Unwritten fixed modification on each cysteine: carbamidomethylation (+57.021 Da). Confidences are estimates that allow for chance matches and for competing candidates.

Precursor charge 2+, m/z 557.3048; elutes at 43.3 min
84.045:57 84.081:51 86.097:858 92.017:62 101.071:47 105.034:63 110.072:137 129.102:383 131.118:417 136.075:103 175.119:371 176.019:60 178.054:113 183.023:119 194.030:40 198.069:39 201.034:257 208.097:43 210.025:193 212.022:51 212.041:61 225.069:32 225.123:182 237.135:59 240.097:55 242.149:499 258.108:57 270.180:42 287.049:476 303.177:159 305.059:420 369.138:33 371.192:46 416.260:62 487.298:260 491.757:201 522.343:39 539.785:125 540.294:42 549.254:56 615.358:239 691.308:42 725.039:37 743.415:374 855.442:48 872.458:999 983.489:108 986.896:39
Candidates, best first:
1. LQEQQALQR [uncertain, 50%]
2. IQEQQALQR [uncertain, 50%]
The sequence fits with Ile and with Leu.
Peak labels for the first candidate:
| m/z | ion |
|---|---|
| 175.119 | y1 |
| 303.177 | y2 |
| 416.260 | y3 |
| 487.298 | y4 |
| 615.358 | y5 |
| 743.415 | y6 |
| 872.458 | y7 |
| 242.149 | b2 |
| 371.192 | b3 |
| 983.489 | y8-NH3 |
| 491.757 | y8-H2O++ |
| 225.123 | b2-NH3 |
| 240.097 | internal QE-H2O |
| 258.108 | internal QE |
| 84.045 | imm E-H2O |
| 86.097 | imm L/I |
| 101.071 | imm Q |

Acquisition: The sample originates from Pseudomonas aeruginosa PAO1. The sample: strain: PAO1; material: cell lysate; medium: iron-starvation medium. Digestion: trypsin. Spectra were acquired on Q Exactive.